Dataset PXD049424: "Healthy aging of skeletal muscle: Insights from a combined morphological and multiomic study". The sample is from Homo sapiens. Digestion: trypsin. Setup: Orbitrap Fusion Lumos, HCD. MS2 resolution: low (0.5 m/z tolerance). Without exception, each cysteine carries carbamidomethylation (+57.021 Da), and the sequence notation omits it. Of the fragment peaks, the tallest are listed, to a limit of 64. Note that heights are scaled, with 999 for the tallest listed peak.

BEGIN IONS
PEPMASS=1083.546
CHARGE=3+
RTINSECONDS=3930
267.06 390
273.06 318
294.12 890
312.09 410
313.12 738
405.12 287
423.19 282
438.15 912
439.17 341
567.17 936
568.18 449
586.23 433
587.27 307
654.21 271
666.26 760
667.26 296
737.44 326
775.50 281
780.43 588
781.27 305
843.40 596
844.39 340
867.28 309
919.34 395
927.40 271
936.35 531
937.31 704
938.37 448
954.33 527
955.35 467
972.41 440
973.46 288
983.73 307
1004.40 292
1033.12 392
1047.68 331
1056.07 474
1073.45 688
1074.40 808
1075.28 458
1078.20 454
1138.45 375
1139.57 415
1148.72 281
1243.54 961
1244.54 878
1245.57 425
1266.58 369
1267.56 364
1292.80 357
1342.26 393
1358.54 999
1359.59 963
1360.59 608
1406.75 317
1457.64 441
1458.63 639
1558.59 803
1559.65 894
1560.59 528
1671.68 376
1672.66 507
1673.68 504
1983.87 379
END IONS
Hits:
- NWHEVNSSPSKPTILTVDGLTEGSLYEFK [99%]
Elemental formula: C146H222N36O48
Monoisotopic mass: 3247.6037 Da
Protein match: Myomesin-2 (MYOM2, P54296)
Precursor neutral mass: 3247.616 Da
Order not fixed by the main ion series: N1-W2, N6-S7, P9-S10, P12-I14, G19-L20, G23-L25, F28-K29
Ion assignments: {"a2": 273.06, "y2": 294.12, "y3-H2O": 405.12, "y3": 423.19, "b3": 438.15, "b3 M+1": 439.17, "b4": 567.17, "b4 M+1": 568.18, "y4": 586.23, "b5": 666.26, "b5 M+1": 667.26, "y7": 843.40, "y7 M+1": 844.39, "b7": 867.28, "b8-H2O": 936.35, "b8": 954.33, "y8": 972.41, "y8 M+1": 973.46, "y27^3": 983.73, "y19^2": 1056.07, "y9": 1073.45, "b10": 1138.45, "b21^2": 1139.57, "y11": 1243.54, "y11 M+1": 1244.54, "b11": 1266.58, "b11 M+1": 1267.56, "y12": 1358.54, "y12 M+1": 1359.59, "y13": 1457.64, "y14": 1558.59, "y15": 1671.68}